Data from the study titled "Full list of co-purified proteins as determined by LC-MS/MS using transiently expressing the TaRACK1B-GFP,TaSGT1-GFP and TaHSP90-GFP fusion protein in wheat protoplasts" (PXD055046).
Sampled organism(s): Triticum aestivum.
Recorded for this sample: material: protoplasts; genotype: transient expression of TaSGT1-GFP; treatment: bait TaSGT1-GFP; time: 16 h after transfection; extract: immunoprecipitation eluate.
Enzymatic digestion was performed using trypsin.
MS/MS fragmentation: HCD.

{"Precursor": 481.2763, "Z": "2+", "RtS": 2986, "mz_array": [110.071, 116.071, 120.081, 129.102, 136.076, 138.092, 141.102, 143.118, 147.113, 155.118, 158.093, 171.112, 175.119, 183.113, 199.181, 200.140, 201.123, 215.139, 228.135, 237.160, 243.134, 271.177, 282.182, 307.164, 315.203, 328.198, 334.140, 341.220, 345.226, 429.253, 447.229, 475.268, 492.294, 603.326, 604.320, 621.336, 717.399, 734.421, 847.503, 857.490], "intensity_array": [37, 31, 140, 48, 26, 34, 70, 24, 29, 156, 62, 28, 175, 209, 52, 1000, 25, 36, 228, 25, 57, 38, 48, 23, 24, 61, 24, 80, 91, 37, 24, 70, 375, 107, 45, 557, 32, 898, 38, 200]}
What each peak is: Imm-F (120.081), int. GL-CO (143.118), y1-NH3 (158.093), int. GL (171.112), y1 (175.119), a2 (200.140), int. LE-CO (215.139), b2 (228.135), int. LE (243.134), y2-NH3 (271.177), y3-NH3 (328.198), int. EFG (334.140), b3 (341.220), y3 (345.226), y4-NH3 (475.268), y4 (492.294), y5-H2O (603.326), y5 (621.336), y6-NH3 (717.399), y6 (734.421), y7 (847.503)
Hits:
1. NLLEFGLR (99%)
Mods: none
Theoretical neutral mass: 960.5393 Da
Matched intensity: 78%
Bonds covered: 6 of 7
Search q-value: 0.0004
Neutral mass: 960.538 Da
Order not shown by the fragments: G6-L7